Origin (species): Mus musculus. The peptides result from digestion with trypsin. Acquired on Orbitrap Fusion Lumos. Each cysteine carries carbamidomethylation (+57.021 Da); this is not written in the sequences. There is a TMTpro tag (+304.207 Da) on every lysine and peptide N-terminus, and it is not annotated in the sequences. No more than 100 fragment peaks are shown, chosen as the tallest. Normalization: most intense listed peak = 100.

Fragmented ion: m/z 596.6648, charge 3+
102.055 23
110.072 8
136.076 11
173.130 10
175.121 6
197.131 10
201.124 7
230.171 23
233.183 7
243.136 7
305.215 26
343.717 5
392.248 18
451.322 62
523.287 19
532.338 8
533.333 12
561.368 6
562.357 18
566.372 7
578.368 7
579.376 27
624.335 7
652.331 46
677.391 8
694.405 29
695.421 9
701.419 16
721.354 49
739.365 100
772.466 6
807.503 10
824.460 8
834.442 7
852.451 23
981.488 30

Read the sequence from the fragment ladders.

The precursor sits at m/z 596.6648 with charge 3+, so the neutral mass is 1786.973 Da.

The y-ion series, read from the C-terminus, with a start of 19.018 (water plus a proton):
y1 451.322: +432.304 = K(+304.21)
y2 579.376: +128.054 = Q
y3 694.405: +115.029 = D
y4 807.503: +113.098 = L/I
From: last y ion; to: whole peptide (MH+); difference: 980.48 = residues left unassigned

Take a proton (1.007) as the start and read the b series from the N-terminus:
b1 392.248: +391.241 = S with the terminal +304.21
b2 523.287: +131.039 = M
b3 652.331: +129.044 = E
b4 739.365: +87.034 = S
b5 852.451: +113.086 = L/I
b6 981.488: +129.037 = E

The matching sequence is SMESIEIDQK, which has a calculated mass of 1786.963 Da. These steps cannot tell L from I.

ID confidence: very high
Annotation:
- b4, 739.37
- y1, 451.32
- b4-H2O, 721.35
- b3, 652.33
- b6, 981.49
- y3, 694.41
- y2, 579.38
- tag ion, 305.22
- immonium E, 102.06
- b5, 852.45
- b2, 523.29
- b1, 392.25
- y2-NH3, 562.36
- y4, 807.50
- int(SI-CO), 173.13
- y3-NH3, 677.39
- a3, 624.34
- b5-H2O, 834.44
- int(SI), 201.12
- int(IE), 243.14
- y2-H2O, 561.37